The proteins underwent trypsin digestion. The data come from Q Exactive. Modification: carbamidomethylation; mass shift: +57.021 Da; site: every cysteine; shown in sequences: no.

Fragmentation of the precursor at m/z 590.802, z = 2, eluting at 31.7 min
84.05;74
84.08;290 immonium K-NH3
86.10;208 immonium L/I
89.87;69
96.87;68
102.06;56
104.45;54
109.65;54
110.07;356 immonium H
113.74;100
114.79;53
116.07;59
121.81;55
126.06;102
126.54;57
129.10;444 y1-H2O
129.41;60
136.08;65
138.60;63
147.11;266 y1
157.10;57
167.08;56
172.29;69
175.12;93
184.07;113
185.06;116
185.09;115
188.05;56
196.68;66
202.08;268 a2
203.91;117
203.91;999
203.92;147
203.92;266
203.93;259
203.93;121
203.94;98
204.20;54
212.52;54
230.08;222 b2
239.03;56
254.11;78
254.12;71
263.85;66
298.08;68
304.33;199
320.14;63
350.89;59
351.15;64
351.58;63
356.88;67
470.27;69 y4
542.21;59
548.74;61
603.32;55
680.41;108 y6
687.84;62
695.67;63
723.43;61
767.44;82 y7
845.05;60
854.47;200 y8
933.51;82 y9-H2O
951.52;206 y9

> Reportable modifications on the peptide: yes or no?
Nope.

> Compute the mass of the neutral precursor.
Result 1179.589 Da; calc: (m/z − 1.00728) × 2.

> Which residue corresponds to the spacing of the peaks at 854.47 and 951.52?
Observed 97.05, residue mass 97.05, matched to proline (P).

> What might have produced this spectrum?
NDPSSPLHSVK
Confidence in the match: 99%